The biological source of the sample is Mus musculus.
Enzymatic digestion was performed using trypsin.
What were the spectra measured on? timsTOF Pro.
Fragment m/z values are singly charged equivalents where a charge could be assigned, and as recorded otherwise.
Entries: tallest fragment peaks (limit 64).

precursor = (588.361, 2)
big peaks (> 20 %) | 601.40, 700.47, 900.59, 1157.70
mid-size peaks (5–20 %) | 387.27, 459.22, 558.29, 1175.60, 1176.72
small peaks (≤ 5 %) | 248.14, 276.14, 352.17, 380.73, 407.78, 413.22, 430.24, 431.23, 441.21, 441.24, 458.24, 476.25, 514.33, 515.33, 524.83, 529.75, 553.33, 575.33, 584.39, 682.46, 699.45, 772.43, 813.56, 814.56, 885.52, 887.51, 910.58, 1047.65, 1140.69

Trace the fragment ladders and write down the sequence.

Neutral mass 1174.707 Da (precursor m/z 588.361, 2+).

y-ion series, C-terminus onward, starting at 19.018 (water plus a proton):
y ion 387.27: +368.25 = a stretch that the mass alone does not identify
y ion 601.40: +214.13 = maybe L/I + T; order not shown
y ion 700.47: +99.07 = V
y ion 813.56: +113.09 = L/I
y ion 900.59: +87.03 = S
y ion 1047.65: +147.06 = F
From the end of the y ladder to the whole peptide (MH+): 128.06 = Q

Reading the b ions from the N-terminus, with a proton (1.007) as the start:
b2 276.14: +275.13 = maybe F + Q, or K + M(+15.99); order not shown
b4 476.25: +200.11 = maybe L/I + S, or T + V; order not shown
b5 575.33: +99.08 = V

Result: QFSLV[214.13 Da][368.25 Da], incomplete where a mass is shown. Each L may be isoleucine.

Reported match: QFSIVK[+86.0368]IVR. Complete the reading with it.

214.13: K[+86.0368], 214.132 by calculation
368.25: IVR, 368.254 by calculation
Total: 1174.707 Da calculated, 1174.707 Da from the precursor.

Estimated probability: 90%
Assigned peaks: [(387.27, "y3"), (601.40, "y4"), (700.47, "y5"), (813.56, "y6"), (900.59, "y7"), (1047.65, "y8"), (276.14, "b2"), (476.25, "b4"), (575.33, "b5"), (584.39, "y4-NH3"), (515.33, "y8-H2O++"), (458.24, "b4-H2O"), (459.22, "b4-NH3"), (558.29, "b5-NH3"), (772.43, "b6-NH3"), (885.52, "b7-NH3"), (248.14, "a2")]